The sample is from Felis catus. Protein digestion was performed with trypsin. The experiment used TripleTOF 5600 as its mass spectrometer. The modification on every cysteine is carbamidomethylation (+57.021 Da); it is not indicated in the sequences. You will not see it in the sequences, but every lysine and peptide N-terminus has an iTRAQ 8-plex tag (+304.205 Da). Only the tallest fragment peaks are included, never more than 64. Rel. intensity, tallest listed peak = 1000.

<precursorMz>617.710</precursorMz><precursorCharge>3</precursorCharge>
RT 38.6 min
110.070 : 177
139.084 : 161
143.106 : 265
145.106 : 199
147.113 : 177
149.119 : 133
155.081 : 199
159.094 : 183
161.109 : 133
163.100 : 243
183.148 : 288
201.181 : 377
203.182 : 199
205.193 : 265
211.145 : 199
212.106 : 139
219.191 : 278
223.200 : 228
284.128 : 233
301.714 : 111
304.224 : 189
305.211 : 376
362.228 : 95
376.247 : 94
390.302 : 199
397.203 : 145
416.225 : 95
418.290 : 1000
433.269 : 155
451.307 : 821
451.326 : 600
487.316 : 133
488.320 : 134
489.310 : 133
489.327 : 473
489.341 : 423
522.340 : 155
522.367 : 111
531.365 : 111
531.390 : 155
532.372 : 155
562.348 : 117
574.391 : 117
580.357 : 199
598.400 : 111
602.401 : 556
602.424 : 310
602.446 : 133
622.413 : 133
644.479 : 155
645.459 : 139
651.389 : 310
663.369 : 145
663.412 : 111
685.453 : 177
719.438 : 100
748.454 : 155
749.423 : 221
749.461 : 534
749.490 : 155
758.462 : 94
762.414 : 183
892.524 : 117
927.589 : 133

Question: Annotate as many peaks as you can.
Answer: y1 at 451.326, y2 at 580.357, y3 at 651.389, y5 at 892.524, b1 at 418.290, b2 at 489.327, b3 at 602.424, b4 at 749.461, y2-H2O at 562.348, y4-NH3 at 762.414, b4-CH4SO at 685.453, a1 at 390.302, intact tag at 305.211

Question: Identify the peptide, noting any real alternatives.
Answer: IALM[Oxidation]PLLQAEK
Assignment confidence: 0.99

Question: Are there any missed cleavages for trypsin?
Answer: No, none.